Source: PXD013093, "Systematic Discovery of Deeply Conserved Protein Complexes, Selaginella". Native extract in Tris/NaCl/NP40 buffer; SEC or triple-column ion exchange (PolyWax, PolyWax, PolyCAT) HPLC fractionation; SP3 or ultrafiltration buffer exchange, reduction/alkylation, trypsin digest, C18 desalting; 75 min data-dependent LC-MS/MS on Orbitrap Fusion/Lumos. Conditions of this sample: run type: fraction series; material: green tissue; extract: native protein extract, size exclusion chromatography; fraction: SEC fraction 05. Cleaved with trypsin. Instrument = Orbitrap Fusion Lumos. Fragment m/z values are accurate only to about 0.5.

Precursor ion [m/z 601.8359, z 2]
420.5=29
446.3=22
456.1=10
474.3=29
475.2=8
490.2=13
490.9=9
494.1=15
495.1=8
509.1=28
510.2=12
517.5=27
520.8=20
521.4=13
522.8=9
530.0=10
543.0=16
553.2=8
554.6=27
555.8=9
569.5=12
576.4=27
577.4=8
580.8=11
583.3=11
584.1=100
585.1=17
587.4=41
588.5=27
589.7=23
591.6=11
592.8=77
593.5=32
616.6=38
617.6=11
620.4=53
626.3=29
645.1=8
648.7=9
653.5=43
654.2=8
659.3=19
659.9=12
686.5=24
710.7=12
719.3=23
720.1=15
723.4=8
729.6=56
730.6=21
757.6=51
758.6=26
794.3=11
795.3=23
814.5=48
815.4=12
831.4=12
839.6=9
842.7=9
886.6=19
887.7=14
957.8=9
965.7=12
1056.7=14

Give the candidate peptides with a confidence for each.
GSTDILVADALK, probability 99%

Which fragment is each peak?
m/z 517.5: y(5)
m/z 616.6: y(6)
m/z 729.6: y(7)
m/z 842.7: y(8)
m/z 957.8: y(9)
m/z 530.0: y(10) 2+
m/z 474.3: b(5)
m/z 587.4: b(6)
m/z 686.5: b(7)
m/z 757.6: b(8)
m/z 1056.7: b(11)
m/z 446.3: y(4) or a(5)
m/z 592.8: precursor-H2O 2+
m/z 475.2: b(5) M+1
m/z 617.6: y(6) M+1
m/z 730.6: y(7) M+1
m/z 758.6: b(8) M+1

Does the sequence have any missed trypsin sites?
It has none.

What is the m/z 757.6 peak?
m/z 757.6 is assigned as b(8), that is, the first 8 residues (GSTDILVA), charge 1+.

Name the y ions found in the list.
y5, y6, y7, y8, y9 and y10.

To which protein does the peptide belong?
Importin N-terminal domain-containing protein (SELMODRAFT_95055, D8RIY3), residues 463 to 474 (other genes whose proteins hold it: 1).